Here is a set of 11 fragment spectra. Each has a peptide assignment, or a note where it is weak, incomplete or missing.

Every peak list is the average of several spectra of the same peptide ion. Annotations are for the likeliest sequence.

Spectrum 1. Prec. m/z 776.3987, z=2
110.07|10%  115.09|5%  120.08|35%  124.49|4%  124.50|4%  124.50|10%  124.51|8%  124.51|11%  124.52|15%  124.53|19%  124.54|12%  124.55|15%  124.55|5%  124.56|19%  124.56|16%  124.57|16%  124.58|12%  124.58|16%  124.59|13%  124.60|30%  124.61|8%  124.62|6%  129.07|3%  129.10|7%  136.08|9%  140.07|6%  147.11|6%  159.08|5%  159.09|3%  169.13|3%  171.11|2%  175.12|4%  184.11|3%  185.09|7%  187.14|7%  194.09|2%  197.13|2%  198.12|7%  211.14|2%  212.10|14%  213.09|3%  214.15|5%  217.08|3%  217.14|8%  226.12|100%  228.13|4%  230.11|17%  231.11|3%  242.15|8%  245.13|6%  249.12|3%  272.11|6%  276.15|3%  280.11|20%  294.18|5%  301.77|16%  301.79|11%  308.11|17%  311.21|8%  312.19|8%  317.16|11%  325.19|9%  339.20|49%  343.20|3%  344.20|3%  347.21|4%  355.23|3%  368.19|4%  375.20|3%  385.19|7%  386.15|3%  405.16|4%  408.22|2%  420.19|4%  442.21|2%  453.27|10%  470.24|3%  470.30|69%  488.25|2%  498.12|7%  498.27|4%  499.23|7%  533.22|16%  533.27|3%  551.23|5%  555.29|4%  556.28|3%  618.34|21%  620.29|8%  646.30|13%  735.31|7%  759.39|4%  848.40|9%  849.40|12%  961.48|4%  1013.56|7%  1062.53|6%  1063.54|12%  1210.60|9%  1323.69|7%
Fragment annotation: y(1) 147.11, y(2) 276.15, y(5) 620.29, y(6) 735.31, y(7) 848.40, y(8) 961.48, y(9) 1062.53, b(2) 230.11, b(3) 343.20, y(1)-18 129.10, b(2)-18 212.10, b(2)-17 213.09, b(3)-18 325.19, imm. F 120.08, b(2) M+1 231.11
Ranked matches: {"QTLFTILDSEQEK": "90%"}
Share of listed intensity explained: 13%

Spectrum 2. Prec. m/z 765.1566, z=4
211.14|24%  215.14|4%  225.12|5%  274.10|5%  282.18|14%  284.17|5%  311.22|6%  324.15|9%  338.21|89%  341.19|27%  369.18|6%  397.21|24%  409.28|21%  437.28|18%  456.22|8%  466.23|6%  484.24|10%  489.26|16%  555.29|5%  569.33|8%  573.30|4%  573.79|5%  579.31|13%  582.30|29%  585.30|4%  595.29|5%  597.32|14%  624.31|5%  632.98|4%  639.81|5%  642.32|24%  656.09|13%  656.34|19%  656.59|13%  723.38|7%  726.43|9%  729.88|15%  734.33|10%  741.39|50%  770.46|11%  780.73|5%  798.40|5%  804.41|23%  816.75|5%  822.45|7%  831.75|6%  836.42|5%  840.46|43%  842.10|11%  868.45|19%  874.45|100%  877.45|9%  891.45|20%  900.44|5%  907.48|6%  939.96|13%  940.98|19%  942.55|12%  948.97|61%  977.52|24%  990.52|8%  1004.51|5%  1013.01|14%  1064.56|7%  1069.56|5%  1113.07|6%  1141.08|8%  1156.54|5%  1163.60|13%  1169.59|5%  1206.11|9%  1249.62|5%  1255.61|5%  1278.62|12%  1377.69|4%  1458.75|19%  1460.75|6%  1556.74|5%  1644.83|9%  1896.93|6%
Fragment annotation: y(2) 284.17, y(3) 341.19, y(4) 456.22, y(5) 555.29, y(6) 642.32, y(7) 741.39, y(8) 840.46, y(9) 977.52, y(9)^2+ 489.26, y(10) 1163.60, y(10)^2+ 582.30, y(11) 1278.62, y(11)^2+ 639.81, y(12) 1377.69, y(16)^2+ 900.44, y(17) 1896.93, y(17)^2+ 948.97, y(17)^3+ 632.98, y(18)^2+ 1013.01, y(19)^2+ 1069.56, y(20)^2+ 1113.07, y(21)^3+ 780.73, y(22)^2+ 1206.11, y(22)^3+ 804.41, y(23)^3+ 842.10, y(24)^3+ 874.45, y(25)^3+ 907.48, b(2) 225.12, b(3) 338.21, b(4) 437.28, y(6)-18 624.31, y(7)-18 723.38, y(8)-18 822.45, y(10)-18^2+ 573.30, y(10)-17^2+ 573.79, y(17)-18^2+ 939.96, y(18)-17^2+ 1004.51, a(4) 409.28, internal-PL 211.14, internal-ADS 274.10, internal-PLA 282.18, internal-WH 324.15, internal-PLAD 397.21, internal-PLADS 484.24, internal-PLADSL 597.32
Ranked matches: {"Q(pyro)LIVPLADSLKPGTYTVDWHVVSVDGHK": "99%"}
Share of listed intensity explained: 71%

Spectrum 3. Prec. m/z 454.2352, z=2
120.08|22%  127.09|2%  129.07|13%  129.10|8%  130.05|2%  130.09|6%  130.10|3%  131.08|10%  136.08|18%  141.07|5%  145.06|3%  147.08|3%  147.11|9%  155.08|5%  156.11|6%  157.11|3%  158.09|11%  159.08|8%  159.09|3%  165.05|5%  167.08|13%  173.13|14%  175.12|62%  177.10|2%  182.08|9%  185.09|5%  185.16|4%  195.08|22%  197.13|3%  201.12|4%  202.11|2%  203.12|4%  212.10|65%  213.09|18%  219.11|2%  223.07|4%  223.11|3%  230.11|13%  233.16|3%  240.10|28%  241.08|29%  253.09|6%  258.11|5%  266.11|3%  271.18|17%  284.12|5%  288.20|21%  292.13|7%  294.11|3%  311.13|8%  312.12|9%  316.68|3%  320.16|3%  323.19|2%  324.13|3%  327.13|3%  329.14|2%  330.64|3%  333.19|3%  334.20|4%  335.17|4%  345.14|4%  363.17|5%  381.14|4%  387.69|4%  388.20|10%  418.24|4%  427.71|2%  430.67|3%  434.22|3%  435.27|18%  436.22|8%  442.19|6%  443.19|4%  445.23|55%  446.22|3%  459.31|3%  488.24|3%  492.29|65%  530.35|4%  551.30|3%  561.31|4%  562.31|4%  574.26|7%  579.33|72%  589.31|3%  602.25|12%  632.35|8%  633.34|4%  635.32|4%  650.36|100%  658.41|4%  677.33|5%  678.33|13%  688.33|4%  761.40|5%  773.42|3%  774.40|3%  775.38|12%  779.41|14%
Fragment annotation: y(1) 175.12, y(2) 288.20, y(3) 435.27, y(4) 492.29, y(5) 579.33, y(6) 650.36, y(7) 779.41, b(2) 258.11, b(3) 329.14, y(1)-18 157.11, y(1)-17 158.09, y(2)-17 271.18, y(3)-17 418.24, y(5)-18 561.31, y(6)-18 632.35, y(6)-17 633.34, y(6)-18^2+ 316.68, y(7)-18 761.40, b(2)-18 240.10, b(2)-17 241.08, b(3)-18 311.13, b(3)-17 312.12, b(6)-18 602.25, a(2) 230.11, precursor-18^2+ 445.23, internal-AS-28 131.08, internal-AS-18 141.07, internal-SG 145.06, internal-AS 159.08, internal-SGF 292.13, internal-EASG 345.14, internal-ASGF 363.17, imm. F 120.08
Ranked matches: {"QEASGFIR": "99%"}
Share of listed intensity explained: 60%

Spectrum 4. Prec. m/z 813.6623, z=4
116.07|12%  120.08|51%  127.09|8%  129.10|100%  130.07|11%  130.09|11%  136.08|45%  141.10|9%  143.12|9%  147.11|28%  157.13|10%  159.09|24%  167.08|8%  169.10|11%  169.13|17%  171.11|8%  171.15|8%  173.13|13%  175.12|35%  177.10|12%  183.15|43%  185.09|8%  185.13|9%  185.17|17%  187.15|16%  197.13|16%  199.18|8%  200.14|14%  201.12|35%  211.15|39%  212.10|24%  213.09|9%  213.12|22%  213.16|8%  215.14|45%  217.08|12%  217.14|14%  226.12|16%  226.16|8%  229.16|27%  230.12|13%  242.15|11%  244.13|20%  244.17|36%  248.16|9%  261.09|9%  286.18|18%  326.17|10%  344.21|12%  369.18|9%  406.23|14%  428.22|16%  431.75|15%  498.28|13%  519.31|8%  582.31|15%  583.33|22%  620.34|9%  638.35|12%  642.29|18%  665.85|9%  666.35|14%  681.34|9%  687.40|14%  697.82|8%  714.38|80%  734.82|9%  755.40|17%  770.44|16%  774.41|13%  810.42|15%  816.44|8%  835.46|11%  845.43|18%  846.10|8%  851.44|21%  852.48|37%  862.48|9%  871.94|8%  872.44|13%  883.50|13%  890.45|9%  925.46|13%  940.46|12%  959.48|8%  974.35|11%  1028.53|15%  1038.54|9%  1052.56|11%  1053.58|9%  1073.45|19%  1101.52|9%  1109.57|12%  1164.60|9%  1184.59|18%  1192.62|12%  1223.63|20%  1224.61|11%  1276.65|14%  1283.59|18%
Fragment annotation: y(1) 175.12, y(4) 582.31, y(6) 810.42, y(7) 925.46, y(8) 1038.54, y(9) 1109.57, y(10) 1223.63, y(15)^3+ 620.34, y(23)^3+ 846.10, y(26)^3+ 959.48, imm. F 120.08, imm. Y 136.08
Ranked matches: {"PMM(ox)QVIPGGAAARPFITHHNALDLDMYLR": "45%", "PM(ox)MQVIPGGAAARPFITHHNALDLDMYLR": "40%"}

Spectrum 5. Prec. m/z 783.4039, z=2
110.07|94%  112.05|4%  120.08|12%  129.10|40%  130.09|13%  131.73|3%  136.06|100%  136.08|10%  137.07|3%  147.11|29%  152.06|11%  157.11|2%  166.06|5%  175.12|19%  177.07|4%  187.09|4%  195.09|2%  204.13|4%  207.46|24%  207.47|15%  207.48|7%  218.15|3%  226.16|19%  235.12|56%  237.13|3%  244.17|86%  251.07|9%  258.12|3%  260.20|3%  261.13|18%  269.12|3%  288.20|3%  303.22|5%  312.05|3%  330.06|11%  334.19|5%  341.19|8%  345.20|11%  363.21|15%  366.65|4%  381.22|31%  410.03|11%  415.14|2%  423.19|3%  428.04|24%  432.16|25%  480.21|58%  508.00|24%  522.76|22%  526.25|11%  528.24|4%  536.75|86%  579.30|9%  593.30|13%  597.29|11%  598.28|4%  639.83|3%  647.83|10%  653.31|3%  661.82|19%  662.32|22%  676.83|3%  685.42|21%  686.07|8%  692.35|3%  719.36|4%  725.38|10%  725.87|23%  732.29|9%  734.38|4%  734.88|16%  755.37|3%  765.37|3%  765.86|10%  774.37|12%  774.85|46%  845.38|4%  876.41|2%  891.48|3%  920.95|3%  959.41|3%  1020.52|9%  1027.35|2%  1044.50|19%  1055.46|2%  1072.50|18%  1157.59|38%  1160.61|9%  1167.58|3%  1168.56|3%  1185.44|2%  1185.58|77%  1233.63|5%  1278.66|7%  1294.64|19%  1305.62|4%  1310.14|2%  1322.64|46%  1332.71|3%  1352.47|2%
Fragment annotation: y(1) 147.11, y(2) 244.17, y(3) 381.22, b(3) 432.16, b(5) 732.29, b(6) 845.38, b(6)^2+ 423.19, b(7) 959.41, b(7)^2+ 480.21, b(8) 1072.50, b(8)^2+ 536.75, b(9) 1185.58, b(9)^2+ 593.30, b(10) 1322.64, b(10)^2+ 661.82, y(1)-18 129.10, y(1)-17 130.09, y(2)-18 226.16, y(3)-18 363.21, b(3)-17 415.14, b(8)-17^2+ 528.24, b(9)-18 1167.58, b(9)-17 1168.56, b(10)-17 1305.62, b(10)-17^2+ 653.31, a(8) 1044.50, a(9) 1157.59, a(10) 1294.64, internal-HP 235.12, imm. H 110.07, imm. Y 136.08, b(10)^2+ M+1 662.32
Ranked matches: {"RC(cam)DYHLNLIHPK": "99%"}
Share of listed intensity explained: 57%

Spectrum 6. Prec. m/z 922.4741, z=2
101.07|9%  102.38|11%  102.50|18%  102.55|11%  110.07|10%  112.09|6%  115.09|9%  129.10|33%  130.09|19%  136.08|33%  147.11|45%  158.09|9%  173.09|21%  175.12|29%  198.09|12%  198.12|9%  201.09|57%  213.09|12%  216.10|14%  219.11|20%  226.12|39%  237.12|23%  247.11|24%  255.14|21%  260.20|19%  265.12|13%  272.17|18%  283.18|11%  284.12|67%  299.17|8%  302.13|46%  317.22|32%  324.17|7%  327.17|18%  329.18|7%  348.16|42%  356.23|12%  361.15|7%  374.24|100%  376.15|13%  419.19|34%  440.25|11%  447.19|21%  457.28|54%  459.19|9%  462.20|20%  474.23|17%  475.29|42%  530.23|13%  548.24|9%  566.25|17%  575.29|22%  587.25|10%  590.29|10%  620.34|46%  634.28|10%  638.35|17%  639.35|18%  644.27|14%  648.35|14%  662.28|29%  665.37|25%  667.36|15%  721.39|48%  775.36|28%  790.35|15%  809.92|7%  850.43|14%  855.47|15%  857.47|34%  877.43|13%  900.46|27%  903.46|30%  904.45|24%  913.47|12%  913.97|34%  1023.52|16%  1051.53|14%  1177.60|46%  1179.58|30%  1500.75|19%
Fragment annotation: y(1) 175.12, y(2) 272.17, y(6) 665.37, y(11) 1177.60, y(15)^2+ 809.92, b(2) 226.12, b(3) 327.17, b(6) 667.36, b(10) 1051.53, b(11) 1179.58, b(11)^2+ 590.29, y(1)-17 158.09, y(2)-17 255.14, y(6)-17 648.35, y(14)-17 1500.75, a(2) 198.12, a(3) 299.17, a(6) 639.35, a(10) 1023.52, precursor-18^2+ 913.47, precursor-17^2+ 913.97, imm. Q 101.07, imm. R-17 112.09
Ranked matches: {"PQTPSRPASEQPPAQPR": "90%"}
Share of listed intensity explained: 23%

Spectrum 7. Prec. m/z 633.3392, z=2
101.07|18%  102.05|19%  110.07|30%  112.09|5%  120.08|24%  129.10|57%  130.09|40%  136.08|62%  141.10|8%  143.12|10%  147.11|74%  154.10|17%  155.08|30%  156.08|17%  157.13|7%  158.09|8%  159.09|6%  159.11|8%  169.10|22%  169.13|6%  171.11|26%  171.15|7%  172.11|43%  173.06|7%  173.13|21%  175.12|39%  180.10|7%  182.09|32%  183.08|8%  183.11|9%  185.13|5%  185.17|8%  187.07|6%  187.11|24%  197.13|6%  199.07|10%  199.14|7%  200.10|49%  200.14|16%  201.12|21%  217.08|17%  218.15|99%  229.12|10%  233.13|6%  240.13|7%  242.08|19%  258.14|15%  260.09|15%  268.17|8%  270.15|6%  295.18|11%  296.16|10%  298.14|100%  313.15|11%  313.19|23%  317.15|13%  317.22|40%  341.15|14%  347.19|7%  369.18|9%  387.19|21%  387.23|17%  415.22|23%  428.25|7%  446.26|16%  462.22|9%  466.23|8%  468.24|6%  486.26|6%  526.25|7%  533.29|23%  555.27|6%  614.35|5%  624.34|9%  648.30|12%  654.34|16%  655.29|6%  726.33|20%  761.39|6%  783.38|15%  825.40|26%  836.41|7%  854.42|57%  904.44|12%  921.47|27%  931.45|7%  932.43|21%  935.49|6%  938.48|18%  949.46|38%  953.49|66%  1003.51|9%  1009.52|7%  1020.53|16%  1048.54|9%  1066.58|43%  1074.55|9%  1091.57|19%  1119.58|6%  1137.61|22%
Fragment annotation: y(1) 147.11, y(2) 218.15, y(3) 317.22, y(4) 446.26, y(5) 533.29, y(7) 783.38, y(8) 854.42, y(9) 953.49, y(10) 1066.58, y(11) 1137.61, b(2) 200.10, b(3) 313.19, b(9) 949.46, b(11) 1119.58, y(1)-18 129.10, y(1)-17 130.09, y(2)-18 200.14, y(2)-17 201.12, y(4)-18 428.25, y(6)-18 614.35, y(8)-18 836.41, y(9)-18 935.49, y(9)-18^2+ 468.24, b(2)-18 182.09, b(2)-17 183.08, b(3)-18 295.18, b(3)-17 296.16, b(9)-18 931.45, b(9)-17 932.43, a(1) 101.07, a(2) 172.11, a(9) 921.47, a(11) 1091.57, precursor-18^2+ 624.34, internal-VA-28 143.12, internal-AI-28 157.13, internal-VS-28 159.11, internal-VS-18 169.10, internal-VA 171.11, internal-AI 185.13, internal-VS 187.11, internal-SE-18 199.07, internal-SE 217.08, internal-EV 229.12, internal-SEVA 387.19, internal-VSEV 415.22, imm. E 102.05
Ranked matches: {"QAIVAEVSEVAK, carrying a sodium ion in place of a proton (+21.982 Da) at an undetermined site": "99%"}

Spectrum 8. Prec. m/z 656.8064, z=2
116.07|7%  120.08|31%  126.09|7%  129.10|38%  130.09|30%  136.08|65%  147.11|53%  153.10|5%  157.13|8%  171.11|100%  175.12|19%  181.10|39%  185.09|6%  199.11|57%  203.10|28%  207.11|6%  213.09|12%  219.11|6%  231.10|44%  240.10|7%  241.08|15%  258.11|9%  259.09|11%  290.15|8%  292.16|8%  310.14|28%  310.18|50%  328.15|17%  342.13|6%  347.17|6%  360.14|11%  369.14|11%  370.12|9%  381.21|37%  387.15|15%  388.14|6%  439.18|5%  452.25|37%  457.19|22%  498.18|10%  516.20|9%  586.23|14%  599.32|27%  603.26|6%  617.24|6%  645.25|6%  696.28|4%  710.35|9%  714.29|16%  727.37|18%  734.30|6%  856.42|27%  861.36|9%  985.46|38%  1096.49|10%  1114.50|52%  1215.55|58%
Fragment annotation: y(1) 147.11, y(2) 310.18, y(3) 381.21, y(4) 452.25, y(5) 599.32, y(6) 727.37, y(7) 856.42, y(8) 985.46, y(9) 1114.50, y(10) 1215.55, b(2) 199.11, b(3) 328.15, b(4) 457.19, b(5) 586.23, b(6) 714.29, b(7) 861.36, y(1)-18 129.10, y(1)-17 130.09, y(2)-18 292.16, y(6)-17 710.35, y(9)-18 1096.49, b(2)-18 181.10, b(3)-18 310.14, b(4)-18 439.18, b(6)-18 696.28, a(2) 171.11, internal-TE-28 203.10, internal-TE-18 213.09, internal-FA 219.11, internal-TE 231.10, internal-EQ-18 240.10, internal-EE-18 241.08, internal-EQ 258.11, internal-EE 259.09, internal-FAA 290.15, internal-TEE-18 342.13, internal-QFA 347.17, internal-TEE 360.14, internal-EEQ-18 369.14, internal-EEE-18 370.12, internal-EEQ 387.15, internal-EEE 388.14, imm. F 120.08, imm. Y 136.08
Ranked matches: {"PTEEEQFAAYK": "99%"}
Share of listed intensity explained: 92%

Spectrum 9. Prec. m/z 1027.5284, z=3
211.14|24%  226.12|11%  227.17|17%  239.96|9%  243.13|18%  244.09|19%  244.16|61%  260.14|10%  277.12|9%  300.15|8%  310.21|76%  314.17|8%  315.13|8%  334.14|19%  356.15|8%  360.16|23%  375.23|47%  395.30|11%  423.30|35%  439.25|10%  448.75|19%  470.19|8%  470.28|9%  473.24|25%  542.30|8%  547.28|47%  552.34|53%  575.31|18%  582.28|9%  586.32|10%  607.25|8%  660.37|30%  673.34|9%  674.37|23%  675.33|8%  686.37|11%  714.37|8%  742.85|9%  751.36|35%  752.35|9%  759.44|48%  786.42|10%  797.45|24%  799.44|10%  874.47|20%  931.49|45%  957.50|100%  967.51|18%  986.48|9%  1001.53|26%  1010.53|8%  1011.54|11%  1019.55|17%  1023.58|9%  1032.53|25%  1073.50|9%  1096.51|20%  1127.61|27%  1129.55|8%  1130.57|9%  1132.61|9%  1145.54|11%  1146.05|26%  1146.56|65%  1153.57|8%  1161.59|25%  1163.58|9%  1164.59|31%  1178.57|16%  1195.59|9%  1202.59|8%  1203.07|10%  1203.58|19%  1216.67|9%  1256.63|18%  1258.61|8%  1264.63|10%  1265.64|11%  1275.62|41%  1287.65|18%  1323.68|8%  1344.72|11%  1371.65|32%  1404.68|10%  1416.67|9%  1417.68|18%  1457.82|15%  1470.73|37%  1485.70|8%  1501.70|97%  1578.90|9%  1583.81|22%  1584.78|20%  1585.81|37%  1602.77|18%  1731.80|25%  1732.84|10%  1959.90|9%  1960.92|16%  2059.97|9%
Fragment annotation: y(3) 375.23, y(5) 547.28, y(6) 660.37, y(7) 759.44, y(8) 874.47, y(9) 931.49, y(10) 1032.53, y(16) 1732.84, y(18) 1960.92, y(19) 2059.97, b(3) 310.21, b(4) 423.30, b(5) 552.34, b(14) 1578.90, b(17)^2+ 967.51, b(21)^2+ 1161.59, y(4)-17 473.24, y(11)-18 1129.55, y(11)-17 1130.57, y(12)-18 1258.61, y(14)-17 1485.70, y(14)-18^2+ 742.85, y(23)-17^2+ 1256.63, b(22)-17^2+ 1202.59, b(24)-17^2+ 1287.65, a(4) 395.30, internal-PEE 356.15, internal-PIMK 470.28
Ranked matches: {"PVLLEPIMKVEVETPEEN(deam)TGDVIGDLSR": "98%"}
Share of listed intensity explained: 32%

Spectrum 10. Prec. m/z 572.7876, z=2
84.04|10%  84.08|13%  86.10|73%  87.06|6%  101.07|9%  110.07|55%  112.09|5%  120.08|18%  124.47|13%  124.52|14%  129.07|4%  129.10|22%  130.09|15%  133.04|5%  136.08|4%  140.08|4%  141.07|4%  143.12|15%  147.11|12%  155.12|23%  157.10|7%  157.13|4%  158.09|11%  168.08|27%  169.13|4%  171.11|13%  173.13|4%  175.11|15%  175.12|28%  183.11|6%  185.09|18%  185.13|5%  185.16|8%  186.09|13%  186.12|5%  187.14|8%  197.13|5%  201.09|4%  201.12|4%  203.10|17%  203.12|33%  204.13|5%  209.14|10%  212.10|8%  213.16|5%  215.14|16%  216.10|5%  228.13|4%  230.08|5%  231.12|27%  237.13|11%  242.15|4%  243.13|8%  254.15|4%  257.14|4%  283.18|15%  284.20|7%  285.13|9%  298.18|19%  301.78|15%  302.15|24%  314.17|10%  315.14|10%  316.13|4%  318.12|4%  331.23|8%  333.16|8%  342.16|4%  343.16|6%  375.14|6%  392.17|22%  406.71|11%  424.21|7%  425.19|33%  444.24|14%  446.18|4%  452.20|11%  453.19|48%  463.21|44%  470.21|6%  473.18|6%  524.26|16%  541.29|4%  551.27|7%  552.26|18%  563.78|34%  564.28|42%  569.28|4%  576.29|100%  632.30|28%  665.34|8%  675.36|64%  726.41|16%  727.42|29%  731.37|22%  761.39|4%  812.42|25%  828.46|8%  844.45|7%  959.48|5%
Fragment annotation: y(1) 175.12, y(3) 392.17, y(4) 463.21, y(5) 576.29, y(6) 675.36, y(7) 812.42, y(7)^2+ 406.71, y(8) 959.48, b(2) 186.09, b(3) 333.16, b(4) 470.21, b(5) 569.28, y(2)-17 318.12, y(3)-17 375.14, y(4)-17 446.18, b(2)-18 168.08, b(3)-18 315.14, b(3)-17 316.13, b(4)-18 452.20, b(4)-17 453.19, b(5)-18 551.27, b(5)-17 552.26, b(6)-17 665.34, a(1) 101.07, a(2) 158.09, a(5) 541.29, precursor-18^2+ 563.78, precursor-17^2+ 564.28, internal-AG 129.07, internal-LA-28 157.13, internal-LA 185.13, internal-VL-28 185.16, internal-HV-28 209.14, internal-VL 213.16, internal-HV 237.13, internal-LAG 242.15, internal-FH-28 257.14, internal-VLA 284.20, internal-FH 285.13, internal-GFH 342.16, imm. Q-17 84.04, imm. L/I 86.10, imm. H 110.07, imm. R-17 112.09, imm. F 120.08, imm. C(cam) 133.04
Ranked matches: {"QGFHVLAGC(cam)R": "99%"}
Share of listed intensity explained: 55%

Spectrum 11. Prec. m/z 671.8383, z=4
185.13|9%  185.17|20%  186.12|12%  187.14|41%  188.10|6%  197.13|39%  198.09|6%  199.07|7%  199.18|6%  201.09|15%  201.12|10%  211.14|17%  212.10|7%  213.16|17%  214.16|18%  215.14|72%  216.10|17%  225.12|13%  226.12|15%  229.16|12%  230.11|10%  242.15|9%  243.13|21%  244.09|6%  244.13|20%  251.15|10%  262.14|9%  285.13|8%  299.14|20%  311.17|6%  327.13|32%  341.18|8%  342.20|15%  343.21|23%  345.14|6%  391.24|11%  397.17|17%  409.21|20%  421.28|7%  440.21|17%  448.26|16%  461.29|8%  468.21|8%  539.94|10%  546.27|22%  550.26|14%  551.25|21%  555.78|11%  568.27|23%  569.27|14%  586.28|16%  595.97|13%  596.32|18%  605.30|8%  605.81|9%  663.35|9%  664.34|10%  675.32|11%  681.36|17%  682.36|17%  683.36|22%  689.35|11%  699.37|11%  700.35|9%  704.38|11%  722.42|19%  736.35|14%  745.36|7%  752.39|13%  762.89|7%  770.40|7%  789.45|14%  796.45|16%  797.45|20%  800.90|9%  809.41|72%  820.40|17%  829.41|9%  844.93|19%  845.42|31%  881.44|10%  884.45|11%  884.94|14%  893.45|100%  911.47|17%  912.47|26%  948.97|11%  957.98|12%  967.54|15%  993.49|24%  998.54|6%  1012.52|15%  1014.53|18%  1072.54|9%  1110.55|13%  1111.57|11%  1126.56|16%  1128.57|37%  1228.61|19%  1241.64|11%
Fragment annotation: y(2) 262.14, y(3) 409.21, y(4) 546.27, y(5) 675.32, y(7) 845.42, y(13)^2+ 809.41, y(13)^3+ 539.94, y(14)^2+ 844.93, y(15)^2+ 893.45, y(15)^3+ 595.97, y(16)^2+ 957.98, y(17)^2+ 993.49, y(18)^3+ 700.35, b(2) 242.15, b(6) 586.28, b(7) 699.37, b(8) 770.40, b(18)^2+ 948.97, y(2)-18 244.13, y(13)-17^2+ 800.90, y(15)-18^2+ 884.45, y(15)-17^2+ 884.94, b(2)-17 225.12, b(4)-17 397.17, b(5)-17 468.21, b(6)-18 568.27, b(7)-18 681.36, b(8)-18 752.39, b(9)-18 881.44, b(17)-18^2+ 911.47, a(2) 214.16, internal-GAT-18 212.10, internal-GAT 230.11, internal-N(deam)GA 244.09, internal-N(deam)GAT 345.14
Ranked matches: {"QLN(deam)GATIAEPAPYRDIQGLEHFDK": "99%"}
Share of listed intensity explained: 38%

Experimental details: Biological source: Escherichia coli. Fragmentation | HCD.